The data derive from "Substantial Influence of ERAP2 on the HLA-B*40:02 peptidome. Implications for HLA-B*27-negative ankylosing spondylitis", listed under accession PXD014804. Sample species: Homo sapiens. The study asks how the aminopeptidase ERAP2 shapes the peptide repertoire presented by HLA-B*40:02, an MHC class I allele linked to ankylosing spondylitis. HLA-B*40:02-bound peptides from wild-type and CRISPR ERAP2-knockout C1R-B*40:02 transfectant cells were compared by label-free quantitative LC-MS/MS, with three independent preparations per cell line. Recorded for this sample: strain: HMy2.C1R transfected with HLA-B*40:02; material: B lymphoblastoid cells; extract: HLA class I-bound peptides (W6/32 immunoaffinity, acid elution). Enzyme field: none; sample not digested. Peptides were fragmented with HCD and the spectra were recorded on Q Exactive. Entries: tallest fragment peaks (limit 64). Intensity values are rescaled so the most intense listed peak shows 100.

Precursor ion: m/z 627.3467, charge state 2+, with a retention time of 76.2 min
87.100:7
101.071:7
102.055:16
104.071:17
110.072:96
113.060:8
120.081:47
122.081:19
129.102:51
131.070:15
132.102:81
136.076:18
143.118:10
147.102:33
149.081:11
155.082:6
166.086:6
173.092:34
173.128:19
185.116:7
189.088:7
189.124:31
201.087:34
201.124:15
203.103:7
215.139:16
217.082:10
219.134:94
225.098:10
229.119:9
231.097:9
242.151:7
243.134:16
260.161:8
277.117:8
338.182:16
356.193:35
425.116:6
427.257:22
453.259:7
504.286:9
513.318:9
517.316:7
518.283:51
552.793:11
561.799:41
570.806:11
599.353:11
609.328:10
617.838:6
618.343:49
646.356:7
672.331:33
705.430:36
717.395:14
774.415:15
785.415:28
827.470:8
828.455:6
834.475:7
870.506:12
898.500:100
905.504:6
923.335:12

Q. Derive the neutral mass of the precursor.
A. Computed: 1252.679 Da. Method: (m/z − 1.00728) × 2.

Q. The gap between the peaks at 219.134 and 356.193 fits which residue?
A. The gap equals 137.059 and corresponds to histidine (H), which has a residue mass of 137.059.

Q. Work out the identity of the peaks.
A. {"132.102": "y1 +I", "219.134": "y2 +S", "356.193": "y3 +H", "672.331": "b6", "785.415": "b7 +I", "898.500": "b8 +L", "518.283": "b9++ +H", "561.799": "b10++ +S", "201.124": "y2-H2O", "338.182": "y3-H2O", "552.793": "b10-H2O++", "870.506": "a8", "618.343": "p-H2O++", "173.092": "internal EA-CO", "201.087": "internal EA", "225.098": "internal HS", "229.119": "internal ID", "102.055": "Imm-E", "110.072": "Imm-H"}

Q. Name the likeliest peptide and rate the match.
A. REASIDILHSI (high)

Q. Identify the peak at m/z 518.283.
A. For m/z 518.283, the assignment is b9++: the first 9 residues (REASIDILH), charge 2+.

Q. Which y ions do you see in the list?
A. y1, y2 and y3.